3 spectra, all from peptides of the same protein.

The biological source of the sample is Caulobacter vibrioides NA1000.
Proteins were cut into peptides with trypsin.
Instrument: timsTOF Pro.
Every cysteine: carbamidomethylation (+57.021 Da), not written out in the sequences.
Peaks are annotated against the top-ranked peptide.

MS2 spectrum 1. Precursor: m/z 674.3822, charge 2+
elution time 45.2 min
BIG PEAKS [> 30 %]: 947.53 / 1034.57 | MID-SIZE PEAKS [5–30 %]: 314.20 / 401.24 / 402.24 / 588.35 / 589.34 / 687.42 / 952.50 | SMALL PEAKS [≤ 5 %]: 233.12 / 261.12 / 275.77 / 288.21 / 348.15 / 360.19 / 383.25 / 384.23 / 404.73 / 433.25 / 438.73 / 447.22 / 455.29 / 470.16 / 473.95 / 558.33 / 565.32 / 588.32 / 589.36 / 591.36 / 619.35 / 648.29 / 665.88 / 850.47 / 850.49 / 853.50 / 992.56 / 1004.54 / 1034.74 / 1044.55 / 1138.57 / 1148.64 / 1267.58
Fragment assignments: y2 +IR 288.21 | y5 +SNV 588.35 | y6 +V 687.42 | y7 +Y 850.47 | y8 +P 947.53 | y9 +S 1034.57 | b3 +SLL 314.20 | b4 +S 401.24 | y10-H2O(2+) 565.32 | prec-NH3(2+) 665.88 | int(SPYV) 447.22
Peptide: SLLSPYVSNVIR (firm)

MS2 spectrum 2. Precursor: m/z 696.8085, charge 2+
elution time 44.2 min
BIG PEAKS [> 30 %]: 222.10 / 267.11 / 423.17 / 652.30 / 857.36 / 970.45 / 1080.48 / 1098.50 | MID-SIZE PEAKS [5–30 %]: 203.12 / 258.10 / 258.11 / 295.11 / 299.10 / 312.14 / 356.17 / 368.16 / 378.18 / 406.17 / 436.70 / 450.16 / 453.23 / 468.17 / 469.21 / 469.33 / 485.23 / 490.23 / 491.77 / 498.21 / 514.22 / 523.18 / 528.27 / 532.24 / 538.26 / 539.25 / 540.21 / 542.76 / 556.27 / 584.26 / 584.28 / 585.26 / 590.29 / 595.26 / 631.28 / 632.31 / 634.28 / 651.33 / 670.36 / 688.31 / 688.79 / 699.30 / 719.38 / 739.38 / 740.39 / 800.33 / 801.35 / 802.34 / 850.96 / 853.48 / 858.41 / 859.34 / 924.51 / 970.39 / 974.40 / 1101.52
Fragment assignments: y3 +FMR 453.23 | y5 +DM 699.30 | y7 +GT 857.36 | y8 +L 970.45 | y9 +Q 1098.50 | y10(2+) +Y 631.28 | b2 +MY 295.11 | b3 +Q 423.17 | y9-H2O 1080.48 | a2 267.11
Peptide: MYQLGTDMFMR (firm)

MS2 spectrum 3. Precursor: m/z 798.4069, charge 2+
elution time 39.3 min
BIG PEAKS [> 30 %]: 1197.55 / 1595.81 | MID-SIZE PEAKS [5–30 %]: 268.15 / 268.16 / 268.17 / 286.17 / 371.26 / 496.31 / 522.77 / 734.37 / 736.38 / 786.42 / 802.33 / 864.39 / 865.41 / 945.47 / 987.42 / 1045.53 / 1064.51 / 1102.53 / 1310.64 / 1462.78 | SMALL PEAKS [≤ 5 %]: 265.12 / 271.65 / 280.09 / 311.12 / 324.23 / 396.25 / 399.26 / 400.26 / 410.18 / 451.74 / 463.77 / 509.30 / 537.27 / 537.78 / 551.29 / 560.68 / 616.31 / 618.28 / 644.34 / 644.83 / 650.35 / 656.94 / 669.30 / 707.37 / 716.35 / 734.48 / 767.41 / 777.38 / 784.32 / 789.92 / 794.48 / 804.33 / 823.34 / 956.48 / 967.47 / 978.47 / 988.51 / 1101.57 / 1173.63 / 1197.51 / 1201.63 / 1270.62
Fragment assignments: y7 802.33 | y9 +GQ 987.42 | y11 +PL 1197.55 | y12 +L 1310.64 | b3 +VSV 286.17 | b4 +L 399.26 | b5 +P 496.31 | b8 +LGQ 794.48 | b13(2+) 650.35 | b14 +Y 1462.78 | y7-H2O 784.32 | b3-H2O 268.16 | prec 1595.81 | int(LPL) 324.23 | int(PGHVDY) 669.30
Peptide: VSVLPLGQPGHVDYD (firm)

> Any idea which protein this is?
TonB-dependent receptor (CCNA_03249, A0A0H3CBW4).

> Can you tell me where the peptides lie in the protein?
MYQLGTDMFMR (139-149), SLLSPYVSNVIR (298-309), VSVLPLGQPGHVDYD (570-584).

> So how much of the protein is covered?
Out of 840 residues, 38; that is 5%.